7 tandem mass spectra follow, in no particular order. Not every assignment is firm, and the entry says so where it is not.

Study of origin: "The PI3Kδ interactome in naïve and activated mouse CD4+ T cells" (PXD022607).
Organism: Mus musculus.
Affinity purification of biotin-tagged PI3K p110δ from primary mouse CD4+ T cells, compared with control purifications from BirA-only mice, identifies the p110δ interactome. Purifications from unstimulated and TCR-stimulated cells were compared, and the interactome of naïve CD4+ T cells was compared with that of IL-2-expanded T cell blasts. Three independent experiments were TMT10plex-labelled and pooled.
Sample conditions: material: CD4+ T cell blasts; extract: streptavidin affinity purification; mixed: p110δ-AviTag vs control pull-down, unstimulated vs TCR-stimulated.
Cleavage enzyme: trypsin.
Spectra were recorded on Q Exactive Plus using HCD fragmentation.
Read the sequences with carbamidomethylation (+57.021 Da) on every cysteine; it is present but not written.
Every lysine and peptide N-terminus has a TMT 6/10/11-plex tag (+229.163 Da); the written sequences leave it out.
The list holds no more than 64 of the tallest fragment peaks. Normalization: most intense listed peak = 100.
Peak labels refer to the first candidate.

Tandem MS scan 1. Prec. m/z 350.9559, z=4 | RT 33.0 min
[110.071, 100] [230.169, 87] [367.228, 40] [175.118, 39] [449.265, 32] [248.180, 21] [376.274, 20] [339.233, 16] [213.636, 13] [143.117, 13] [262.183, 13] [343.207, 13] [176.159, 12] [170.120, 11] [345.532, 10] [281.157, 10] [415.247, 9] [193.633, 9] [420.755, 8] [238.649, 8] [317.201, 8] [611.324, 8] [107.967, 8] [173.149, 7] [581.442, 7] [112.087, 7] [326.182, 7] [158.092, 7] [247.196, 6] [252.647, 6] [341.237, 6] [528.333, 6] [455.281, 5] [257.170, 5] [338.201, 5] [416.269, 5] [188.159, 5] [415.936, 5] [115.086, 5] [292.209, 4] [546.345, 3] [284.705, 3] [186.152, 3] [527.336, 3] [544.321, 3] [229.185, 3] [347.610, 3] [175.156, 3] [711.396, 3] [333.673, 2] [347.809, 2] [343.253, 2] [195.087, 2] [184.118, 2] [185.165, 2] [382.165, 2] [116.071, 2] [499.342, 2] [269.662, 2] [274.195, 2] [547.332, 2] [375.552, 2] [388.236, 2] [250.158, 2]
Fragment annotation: y1 +R at 175.118 | y3 +PA at 343.207 | y4 2+ +R at 250.158 | y7 2+ +LVE at 420.755 | y8 2+ +G at 449.265 | y9 3+ +H at 345.532 | b1 +H at 367.228 | b1 2+ at 184.118 | b2 2+ +H at 252.647 | b3 2+ +G at 281.157 | y1-NH3 at 158.092 | y3-NH3 at 326.182 | y5-NH3 at 611.324 | a1 at 339.233 | internal HG at 195.087 | immonium H at 110.071 | immonium R-NH3 at 112.087 | tag ion at 230.169
Best match: HHGLVERPAR
Estimated confidence: 0.80
Other contenders: other (0.20)

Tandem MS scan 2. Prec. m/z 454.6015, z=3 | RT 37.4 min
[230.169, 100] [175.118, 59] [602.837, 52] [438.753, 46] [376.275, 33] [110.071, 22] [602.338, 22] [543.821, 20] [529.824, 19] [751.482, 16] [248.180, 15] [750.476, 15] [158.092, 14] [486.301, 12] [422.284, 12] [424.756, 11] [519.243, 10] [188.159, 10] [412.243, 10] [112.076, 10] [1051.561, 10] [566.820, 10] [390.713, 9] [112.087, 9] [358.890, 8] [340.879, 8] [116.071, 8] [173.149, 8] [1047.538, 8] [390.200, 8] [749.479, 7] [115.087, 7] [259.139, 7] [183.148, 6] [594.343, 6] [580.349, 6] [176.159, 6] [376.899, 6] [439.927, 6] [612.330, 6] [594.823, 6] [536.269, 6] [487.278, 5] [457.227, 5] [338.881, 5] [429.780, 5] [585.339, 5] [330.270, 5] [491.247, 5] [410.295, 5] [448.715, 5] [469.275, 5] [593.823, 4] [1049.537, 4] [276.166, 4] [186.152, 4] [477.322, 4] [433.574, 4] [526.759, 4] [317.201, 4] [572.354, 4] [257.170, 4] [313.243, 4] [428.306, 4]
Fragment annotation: y1 +R at 175.118 | y2 +T at 276.166 | y4 +PL at 486.301 | y5 2+ +K at 422.284 | b1 +C at 390.200 | b2 +E at 519.243 | b3 2+ +K at 438.753 | b4 2+ +P at 487.278 | b5 2+ +L at 543.821 | b6 2+ +T at 594.343 | y1-NH3 at 158.092 | y2-NH3 at 259.139 | y4-NH3 at 469.275 | b6-H2O 2+ at 585.339 | a2 at 491.247 | immonium R-NH3 at 112.087 | tag ion at 230.169
Best match: CEKPLTR
Estimated confidence: 0.90
Other contenders: none found
Protein match: Poly(ADP-ribose) glycohydrolase (Parg, O88622)

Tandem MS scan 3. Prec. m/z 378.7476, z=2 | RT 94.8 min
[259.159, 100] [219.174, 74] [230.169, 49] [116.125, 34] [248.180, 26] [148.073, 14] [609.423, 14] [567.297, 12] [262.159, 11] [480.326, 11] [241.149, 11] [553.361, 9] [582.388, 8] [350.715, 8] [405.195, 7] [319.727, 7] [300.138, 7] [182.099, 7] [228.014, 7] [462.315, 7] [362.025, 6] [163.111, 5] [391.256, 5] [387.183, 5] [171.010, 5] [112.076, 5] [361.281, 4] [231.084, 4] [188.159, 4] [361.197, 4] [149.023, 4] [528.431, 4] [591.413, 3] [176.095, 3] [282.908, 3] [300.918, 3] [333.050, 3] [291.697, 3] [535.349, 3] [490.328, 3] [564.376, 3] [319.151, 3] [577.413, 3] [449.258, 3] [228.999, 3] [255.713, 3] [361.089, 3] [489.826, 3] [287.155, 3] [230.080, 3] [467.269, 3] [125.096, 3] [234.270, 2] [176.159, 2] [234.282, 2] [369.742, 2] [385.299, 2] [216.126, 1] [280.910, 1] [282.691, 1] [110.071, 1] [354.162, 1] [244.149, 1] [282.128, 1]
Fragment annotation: nothing assigned
Best match: none found

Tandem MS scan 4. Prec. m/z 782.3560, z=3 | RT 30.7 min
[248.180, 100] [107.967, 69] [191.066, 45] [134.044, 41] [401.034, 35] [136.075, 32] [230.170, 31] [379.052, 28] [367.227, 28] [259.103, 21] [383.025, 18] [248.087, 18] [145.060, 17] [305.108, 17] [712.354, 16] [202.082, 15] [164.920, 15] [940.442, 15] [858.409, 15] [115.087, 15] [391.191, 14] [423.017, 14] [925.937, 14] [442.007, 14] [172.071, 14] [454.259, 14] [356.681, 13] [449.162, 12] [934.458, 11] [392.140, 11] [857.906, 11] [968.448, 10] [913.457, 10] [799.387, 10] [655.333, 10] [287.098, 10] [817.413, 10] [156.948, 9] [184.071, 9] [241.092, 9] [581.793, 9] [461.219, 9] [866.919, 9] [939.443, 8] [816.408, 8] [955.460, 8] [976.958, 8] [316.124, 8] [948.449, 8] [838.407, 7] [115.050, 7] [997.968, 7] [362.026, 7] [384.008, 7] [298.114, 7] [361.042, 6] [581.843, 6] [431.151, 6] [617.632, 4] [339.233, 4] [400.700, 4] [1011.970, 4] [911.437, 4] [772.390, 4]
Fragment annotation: nothing assigned
Best match: unknown

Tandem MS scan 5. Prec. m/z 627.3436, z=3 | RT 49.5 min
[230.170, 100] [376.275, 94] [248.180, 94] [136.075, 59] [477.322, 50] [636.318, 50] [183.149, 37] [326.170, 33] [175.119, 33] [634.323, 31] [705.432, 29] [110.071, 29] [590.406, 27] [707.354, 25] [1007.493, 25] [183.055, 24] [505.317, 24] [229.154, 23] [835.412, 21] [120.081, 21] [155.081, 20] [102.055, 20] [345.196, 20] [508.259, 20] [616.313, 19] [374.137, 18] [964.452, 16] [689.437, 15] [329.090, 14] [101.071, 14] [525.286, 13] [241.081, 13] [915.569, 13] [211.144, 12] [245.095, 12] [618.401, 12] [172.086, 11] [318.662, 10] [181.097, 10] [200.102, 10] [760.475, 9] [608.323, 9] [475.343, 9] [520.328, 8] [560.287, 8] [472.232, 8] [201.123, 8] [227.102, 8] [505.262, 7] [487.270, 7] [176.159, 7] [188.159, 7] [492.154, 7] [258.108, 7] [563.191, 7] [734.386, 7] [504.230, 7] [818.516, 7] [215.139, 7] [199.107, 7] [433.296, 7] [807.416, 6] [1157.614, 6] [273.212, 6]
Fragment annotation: y1 +K at 376.275 | y2 +T at 477.322 | y3 +L at 590.406 | y4 +D at 705.432 | y5 +L at 818.516 | y6 +P at 915.569 | b1 +D at 345.196 | b2 +Y at 508.259 | b3 +Q at 636.318 | b4 +A at 707.354 | b5 +Q at 835.412 | b6 +E at 964.452 | a3 at 608.323 | a5 at 807.416 | internal PLD at 326.170 | immonium Q at 101.071 | immonium E at 102.055 | immonium Y at 136.075 | tag ion at 230.170
Best match: DYQAQEPLDLTK with an M+1 precursor
Estimated confidence: 0.90
Other contenders: none found

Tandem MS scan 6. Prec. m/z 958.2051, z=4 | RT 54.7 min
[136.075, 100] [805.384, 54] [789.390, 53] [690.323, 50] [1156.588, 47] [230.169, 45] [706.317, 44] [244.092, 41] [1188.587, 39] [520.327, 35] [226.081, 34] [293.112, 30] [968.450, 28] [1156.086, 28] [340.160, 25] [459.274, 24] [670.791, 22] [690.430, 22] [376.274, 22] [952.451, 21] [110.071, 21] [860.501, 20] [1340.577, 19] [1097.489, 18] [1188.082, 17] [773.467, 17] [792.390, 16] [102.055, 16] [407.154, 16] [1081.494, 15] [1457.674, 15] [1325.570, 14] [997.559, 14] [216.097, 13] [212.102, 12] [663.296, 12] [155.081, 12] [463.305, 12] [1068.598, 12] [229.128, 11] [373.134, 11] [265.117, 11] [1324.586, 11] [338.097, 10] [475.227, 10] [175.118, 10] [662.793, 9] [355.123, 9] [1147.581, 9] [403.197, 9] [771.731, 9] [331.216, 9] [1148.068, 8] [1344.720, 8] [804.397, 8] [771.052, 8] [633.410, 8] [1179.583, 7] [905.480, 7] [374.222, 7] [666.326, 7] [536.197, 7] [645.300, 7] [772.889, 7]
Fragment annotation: nothing assigned
Best match: not identified

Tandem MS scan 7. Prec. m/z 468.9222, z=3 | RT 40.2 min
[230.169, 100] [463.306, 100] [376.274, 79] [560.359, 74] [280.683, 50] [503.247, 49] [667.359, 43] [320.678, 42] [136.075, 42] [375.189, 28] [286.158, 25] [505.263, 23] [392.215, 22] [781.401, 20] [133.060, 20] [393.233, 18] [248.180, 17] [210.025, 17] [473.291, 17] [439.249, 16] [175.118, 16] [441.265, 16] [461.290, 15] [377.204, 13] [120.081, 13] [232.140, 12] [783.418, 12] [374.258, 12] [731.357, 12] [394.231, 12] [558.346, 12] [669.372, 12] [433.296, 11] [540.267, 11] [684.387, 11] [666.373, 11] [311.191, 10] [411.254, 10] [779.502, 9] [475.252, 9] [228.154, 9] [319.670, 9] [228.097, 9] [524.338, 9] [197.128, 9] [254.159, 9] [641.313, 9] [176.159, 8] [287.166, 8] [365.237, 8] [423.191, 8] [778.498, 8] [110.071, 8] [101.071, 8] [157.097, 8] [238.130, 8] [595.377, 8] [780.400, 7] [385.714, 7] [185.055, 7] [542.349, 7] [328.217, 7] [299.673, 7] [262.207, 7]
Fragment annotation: nothing assigned
Best match: unidentified